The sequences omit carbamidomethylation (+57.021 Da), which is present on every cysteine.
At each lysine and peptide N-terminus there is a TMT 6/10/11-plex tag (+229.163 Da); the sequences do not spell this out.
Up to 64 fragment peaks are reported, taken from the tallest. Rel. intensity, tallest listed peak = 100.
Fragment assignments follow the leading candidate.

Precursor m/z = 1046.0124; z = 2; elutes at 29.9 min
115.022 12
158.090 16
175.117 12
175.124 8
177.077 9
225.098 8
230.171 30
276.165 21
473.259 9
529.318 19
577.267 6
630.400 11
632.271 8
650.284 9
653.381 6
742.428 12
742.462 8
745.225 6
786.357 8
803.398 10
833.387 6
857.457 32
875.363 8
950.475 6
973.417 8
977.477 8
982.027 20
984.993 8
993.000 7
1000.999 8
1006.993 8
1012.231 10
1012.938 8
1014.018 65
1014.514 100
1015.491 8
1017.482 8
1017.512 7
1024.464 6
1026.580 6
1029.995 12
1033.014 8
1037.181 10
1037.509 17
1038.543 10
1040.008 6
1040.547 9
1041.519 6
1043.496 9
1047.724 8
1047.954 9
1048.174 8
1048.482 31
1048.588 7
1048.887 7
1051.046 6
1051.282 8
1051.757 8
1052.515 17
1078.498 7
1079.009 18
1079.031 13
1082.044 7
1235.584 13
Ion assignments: y1 +R 175.12; y2 +T 276.17; y8 803.40; b3 +LAD 529.32; b5 +VN 742.43; b6 +D 857.46; y1-NH3 158.09; precursor-CH4SO++ 1014.02; precursor-NH3++ 1037.51; tag ion 230.17; precursor-CH4SO++ isotope 1014.51
Suggested sequence: LADVNDAM[Oxidation]GGVIGGNADTR
Conf.: high
Alternatives: nothing close
Modified residues: oxidation on M8 | Chemical formula: C82[13C]4H144N25[15N]O32S | Intensity explained: 41% | From protein: Golgi SNAP receptor complex member 1-2 (HaLaN_18005, A0A699ZQZ5) | Protein positions: 97-115 | Precursor neutral mass: 2090.010 Da | Order not fixed by the main ion series: L1-D3, V4-N5, A7-V11, I12-D17

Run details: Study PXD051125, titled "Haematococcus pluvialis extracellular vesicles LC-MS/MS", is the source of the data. Sample conditions: organism: Haematococcus pluvialis; material: extracellular vesicles from culture medium; treatment: high light (350 µmol/m2/s) and sodium acetate (45 mM) stress; extract: exosome protein extraction kit, tryptic peptides; method: TMT labelling, HPLC fractionation, LC-MS/MS. Protein cleavage by trypsin.